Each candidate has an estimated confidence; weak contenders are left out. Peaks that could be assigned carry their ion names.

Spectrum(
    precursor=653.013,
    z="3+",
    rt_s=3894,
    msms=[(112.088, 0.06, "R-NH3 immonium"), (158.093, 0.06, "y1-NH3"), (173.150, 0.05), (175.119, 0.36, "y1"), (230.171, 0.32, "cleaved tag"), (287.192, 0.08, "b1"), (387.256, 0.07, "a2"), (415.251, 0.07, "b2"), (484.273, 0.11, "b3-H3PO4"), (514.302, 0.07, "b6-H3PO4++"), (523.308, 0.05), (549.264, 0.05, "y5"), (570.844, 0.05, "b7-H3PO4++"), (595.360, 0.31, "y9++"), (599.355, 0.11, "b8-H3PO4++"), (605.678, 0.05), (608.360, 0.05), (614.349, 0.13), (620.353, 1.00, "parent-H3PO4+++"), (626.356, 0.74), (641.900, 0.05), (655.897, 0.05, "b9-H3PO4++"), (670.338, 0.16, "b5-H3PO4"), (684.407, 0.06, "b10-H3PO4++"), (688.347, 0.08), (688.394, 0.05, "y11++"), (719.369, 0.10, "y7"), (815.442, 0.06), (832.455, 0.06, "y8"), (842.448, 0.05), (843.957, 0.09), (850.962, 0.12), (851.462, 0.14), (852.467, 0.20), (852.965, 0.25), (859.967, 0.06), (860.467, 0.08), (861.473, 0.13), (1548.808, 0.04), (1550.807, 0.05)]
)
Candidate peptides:
* (+229.16)-GQS(+79.97)ADK(+229.16)LGLGTSER [99%]
Chemical formula: C73[13C]8H140N21[15N]2O30P; Calculated mass: 1956.0083 Da; Bond coverage: 8 of 13; Protein match: Microtubule-associated serine/threonine-protein kinase 3 (Mast3, Q3U214); Measured neutral mass: 1956.017 Da; Order taken from the database: A4-D5, G8-L9, G10-E13

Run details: The sample under study is from Mus musculus. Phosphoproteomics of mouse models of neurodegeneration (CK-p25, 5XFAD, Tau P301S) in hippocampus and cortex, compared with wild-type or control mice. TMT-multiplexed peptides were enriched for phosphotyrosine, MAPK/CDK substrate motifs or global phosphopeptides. Conditions of this sample: method: TMT labelled, phosphopeptide enrichment, LC-MS/MS. The protein sample was treated with trypsin for digestion. Peptide fragmentation: HCD.